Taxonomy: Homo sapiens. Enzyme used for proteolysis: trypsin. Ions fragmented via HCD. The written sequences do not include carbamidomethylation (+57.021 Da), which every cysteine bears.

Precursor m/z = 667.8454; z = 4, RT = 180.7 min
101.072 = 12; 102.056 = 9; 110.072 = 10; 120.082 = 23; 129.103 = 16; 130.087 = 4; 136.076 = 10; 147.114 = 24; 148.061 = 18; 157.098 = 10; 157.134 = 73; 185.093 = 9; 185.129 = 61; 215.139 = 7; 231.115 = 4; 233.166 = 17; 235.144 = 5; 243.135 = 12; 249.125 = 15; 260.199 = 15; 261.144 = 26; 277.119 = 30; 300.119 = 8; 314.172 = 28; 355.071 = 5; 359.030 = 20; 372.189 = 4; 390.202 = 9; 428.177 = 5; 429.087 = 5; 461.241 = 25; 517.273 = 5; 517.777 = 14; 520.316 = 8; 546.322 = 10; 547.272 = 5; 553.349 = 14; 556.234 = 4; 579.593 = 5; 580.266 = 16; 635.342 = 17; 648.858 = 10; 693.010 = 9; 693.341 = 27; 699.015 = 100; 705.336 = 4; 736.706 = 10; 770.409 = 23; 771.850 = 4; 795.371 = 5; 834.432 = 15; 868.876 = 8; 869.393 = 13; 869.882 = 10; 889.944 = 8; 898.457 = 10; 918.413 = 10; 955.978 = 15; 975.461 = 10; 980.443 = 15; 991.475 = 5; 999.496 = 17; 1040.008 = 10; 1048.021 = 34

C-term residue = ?
Lysine, K.

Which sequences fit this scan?
ALEFIPSDQQNEMVRELDGHVLK
Probability correct: 99%

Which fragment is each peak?
699.015 [y18^3] | 157.134 [a2] | 185.129 [b2] | 1048.021 [y18^2] | 277.119 [int EF] | 314.172 [b3] | 461.241 [b4] | 147.114 [y1] | 770.409 [y13^2] | 120.082 [imm F] | 999.496 [y17^2] | 129.103 [y1-H2O] | 955.978 [y16^2] | 249.125 [int EF-CO] | 834.432 [y14^2] | 260.199 [y2] | 553.349 [y5] | 243.135 [int LE] | 101.072 [imm Q] | 157.098 [int PS-CO] | 736.706 [y19^3] | 110.072 [imm H] | 898.457 [y15^2] | 648.858 [y11^2] | 390.202 [int LEF] | 102.056 [imm E] | 185.093 [int PS] | 889.944 [y15-NH3^2] | 300.119 [int PSD] | 215.139 [int LE-CO] | 428.177 [int PSDQ] | 231.115 [int MV] | 130.087 [y1-NH3]

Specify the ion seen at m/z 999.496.
The peak at m/z 999.496 comes from y17^2, that is, the last 17 residues (SDQQNEMVRELDGHVLK), charge 2+.

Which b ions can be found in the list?
b2, b3 and b4.

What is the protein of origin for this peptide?
Pumilio homolog 1 (PUM1, Q14671), residues 941 to 963.

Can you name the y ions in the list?
y1, y2, y5, y11, y13, y14, y15, y16, y17, y18 and y19.